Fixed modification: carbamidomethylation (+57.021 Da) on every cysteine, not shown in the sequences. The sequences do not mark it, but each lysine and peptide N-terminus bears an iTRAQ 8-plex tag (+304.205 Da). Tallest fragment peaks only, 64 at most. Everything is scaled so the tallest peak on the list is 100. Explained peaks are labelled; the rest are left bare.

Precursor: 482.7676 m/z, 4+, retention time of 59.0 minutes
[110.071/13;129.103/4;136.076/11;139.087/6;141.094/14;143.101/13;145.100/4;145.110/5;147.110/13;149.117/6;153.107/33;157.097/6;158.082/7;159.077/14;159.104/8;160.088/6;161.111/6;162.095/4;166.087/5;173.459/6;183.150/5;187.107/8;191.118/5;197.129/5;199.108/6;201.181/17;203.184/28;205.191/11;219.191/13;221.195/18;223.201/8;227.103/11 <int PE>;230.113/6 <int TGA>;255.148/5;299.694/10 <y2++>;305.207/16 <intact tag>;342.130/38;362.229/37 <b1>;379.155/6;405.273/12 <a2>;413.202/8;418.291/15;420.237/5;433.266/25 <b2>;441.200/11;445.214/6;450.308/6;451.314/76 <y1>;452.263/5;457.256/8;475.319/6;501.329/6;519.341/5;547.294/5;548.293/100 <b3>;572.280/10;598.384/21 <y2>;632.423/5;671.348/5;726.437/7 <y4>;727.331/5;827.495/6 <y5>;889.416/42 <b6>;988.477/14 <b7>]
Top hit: GADPEDVITGAFK
Confidence in the match: near certain
Chemical formula: C72[13C]14H138N20[15N]2O27 | Monoisotopic mass: 1927.0512 Da | Intensity explained: 45% | Bond coverage: 9 of 12 | Precursor neutral mass: 1927.041 Da

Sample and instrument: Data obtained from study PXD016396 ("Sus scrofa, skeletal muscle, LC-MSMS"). The sample derives from Sus scrofa domesticus. Sample conditions: run type: fraction series; strain: Duroc x Landrace x Large White crossbred; material: longissimus dorsi skeletal muscle; multiplexed diets: control (1.31% lysine), lysine deficiency (0.83% lysine), lysine rescue, pooled reference; fraction: 10. The digestion used trypsin. The spectra come from Orbitrap Fusion, and fragmentation was by HCD.